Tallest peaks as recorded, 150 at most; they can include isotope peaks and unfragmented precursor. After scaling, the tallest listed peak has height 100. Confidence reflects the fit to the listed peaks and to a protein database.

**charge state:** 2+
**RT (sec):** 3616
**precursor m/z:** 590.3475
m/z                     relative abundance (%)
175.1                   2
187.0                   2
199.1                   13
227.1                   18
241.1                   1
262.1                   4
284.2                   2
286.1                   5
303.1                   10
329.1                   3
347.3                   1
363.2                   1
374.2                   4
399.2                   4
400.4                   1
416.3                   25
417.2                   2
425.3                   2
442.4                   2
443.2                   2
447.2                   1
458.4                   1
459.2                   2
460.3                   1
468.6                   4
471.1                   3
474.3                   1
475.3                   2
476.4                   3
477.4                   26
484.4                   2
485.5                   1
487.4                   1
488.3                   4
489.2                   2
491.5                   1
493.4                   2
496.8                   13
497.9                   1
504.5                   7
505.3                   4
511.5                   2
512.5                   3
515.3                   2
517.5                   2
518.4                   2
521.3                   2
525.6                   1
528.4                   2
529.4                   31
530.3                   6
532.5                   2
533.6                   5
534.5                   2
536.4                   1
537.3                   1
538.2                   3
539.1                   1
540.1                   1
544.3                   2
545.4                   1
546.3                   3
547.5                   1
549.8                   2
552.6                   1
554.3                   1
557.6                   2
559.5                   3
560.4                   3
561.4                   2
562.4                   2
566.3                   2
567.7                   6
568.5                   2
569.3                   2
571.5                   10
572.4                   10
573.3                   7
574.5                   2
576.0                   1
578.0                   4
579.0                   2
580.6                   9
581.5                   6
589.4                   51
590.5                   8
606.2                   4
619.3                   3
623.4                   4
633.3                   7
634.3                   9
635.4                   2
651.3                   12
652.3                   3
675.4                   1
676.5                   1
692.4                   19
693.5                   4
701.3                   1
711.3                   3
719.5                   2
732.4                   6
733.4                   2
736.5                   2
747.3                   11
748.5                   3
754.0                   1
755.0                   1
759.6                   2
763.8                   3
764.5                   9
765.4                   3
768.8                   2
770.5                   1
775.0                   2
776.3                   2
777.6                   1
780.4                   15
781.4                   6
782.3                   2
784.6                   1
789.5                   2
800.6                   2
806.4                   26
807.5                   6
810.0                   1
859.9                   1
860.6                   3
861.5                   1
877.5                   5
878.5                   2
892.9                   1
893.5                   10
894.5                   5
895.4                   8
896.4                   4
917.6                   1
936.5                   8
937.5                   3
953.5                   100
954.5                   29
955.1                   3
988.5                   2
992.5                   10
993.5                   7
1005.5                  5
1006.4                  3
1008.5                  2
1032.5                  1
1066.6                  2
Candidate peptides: {"IIFNYIIQR": "99%"}
Modified residues: none
Chemical formula: C57H90N14O13
Monoisotopic mass: 1178.6812 Da
Precursor error: -0.6 ppm
Bonds covered: 8 of 8
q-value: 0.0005
Explained peaks:
m/z 175.1: y1
m/z 303.1: y2
m/z 416.3: y3
m/z 529.4: y4
m/z 692.4: y5
m/z 806.4: y6
m/z 953.5: y7
m/z 477.4: y7²⁺
m/z 1066.6: y8
m/z 227.1: b2
m/z 374.2: b3
m/z 488.3: b4
m/z 651.3: b5
m/z 764.5: b6
m/z 877.5: b7
m/z 1005.5: b8
m/z 286.1: y2-NH3
m/z 399.2: y3-NH3
m/z 936.5: y7-NH3
m/z 633.3: b5-H2O
m/z 634.3: b5-NH3
m/z 747.3: b6-NH3
m/z 199.1: a2
m/z 623.4: a5
m/z 400.4: y3-NH3 13C
m/z 417.2: y3 13C
m/z 530.3: y4 13C
m/z 635.4: b5-NH3 13C
m/z 652.3: b5 13C
m/z 693.5: y5 13C
m/z 748.5: b6-NH3 13C
m/z 765.4: b6 13C
m/z 807.5: y6 13C
m/z 878.5: b7 13C
m/z 937.5: y7-NH3 13C
m/z 954.5: y7 13C
m/z 1006.4: b8 13C

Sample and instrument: Digestion protease: trypsin. Fragment spectra were generated by CID and measured on LTQ Orbitrap Velos. Low-resolution MS/MS; allow 0.5 m/z on fragment masses.